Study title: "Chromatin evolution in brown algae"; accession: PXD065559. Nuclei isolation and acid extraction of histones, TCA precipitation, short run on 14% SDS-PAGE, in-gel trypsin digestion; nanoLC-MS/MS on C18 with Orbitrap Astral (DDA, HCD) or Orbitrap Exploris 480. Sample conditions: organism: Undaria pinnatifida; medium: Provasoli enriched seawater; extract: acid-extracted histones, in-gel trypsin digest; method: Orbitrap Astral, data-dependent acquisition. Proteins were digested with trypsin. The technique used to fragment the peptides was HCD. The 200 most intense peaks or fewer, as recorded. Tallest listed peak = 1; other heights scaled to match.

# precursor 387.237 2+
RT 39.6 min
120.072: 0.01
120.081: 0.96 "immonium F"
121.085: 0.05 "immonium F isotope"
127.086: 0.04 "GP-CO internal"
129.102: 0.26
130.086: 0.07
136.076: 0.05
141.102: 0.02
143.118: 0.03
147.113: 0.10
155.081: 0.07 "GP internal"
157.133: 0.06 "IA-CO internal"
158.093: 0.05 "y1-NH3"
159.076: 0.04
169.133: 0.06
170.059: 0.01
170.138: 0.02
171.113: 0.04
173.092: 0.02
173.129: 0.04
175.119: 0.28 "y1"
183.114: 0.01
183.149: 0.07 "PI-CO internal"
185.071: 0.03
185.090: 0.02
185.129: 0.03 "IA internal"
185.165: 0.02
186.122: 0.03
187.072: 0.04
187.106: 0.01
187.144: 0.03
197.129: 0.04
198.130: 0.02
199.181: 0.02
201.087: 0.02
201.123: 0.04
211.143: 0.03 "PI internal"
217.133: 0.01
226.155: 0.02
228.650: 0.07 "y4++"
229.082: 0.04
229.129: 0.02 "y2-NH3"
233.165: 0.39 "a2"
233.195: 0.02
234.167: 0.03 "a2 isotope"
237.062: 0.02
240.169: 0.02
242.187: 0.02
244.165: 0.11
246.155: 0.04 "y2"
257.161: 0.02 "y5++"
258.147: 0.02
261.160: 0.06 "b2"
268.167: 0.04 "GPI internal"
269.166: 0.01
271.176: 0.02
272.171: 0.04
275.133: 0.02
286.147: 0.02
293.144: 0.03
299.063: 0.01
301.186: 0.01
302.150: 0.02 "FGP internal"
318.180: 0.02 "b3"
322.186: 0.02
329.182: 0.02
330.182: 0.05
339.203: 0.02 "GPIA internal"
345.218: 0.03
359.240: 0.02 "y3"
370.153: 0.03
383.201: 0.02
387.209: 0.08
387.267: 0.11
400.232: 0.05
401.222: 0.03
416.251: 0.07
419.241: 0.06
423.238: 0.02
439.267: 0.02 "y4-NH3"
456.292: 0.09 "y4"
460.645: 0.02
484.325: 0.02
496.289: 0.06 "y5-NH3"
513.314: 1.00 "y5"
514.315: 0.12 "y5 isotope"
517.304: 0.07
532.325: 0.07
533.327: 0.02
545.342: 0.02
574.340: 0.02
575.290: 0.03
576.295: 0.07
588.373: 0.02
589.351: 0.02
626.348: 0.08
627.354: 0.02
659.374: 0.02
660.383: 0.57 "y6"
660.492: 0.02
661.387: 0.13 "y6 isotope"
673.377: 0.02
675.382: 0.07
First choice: IFGPIAR
Probability: 0.99
Also possible: none in contention
Modifications: none
Formula: C37H60N10O8
Calculated mass: 772.4596 Da
Explained intensity: 62%
Bonds covered: 6 of 6
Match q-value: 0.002
Measured neutral mass: 772.459 Da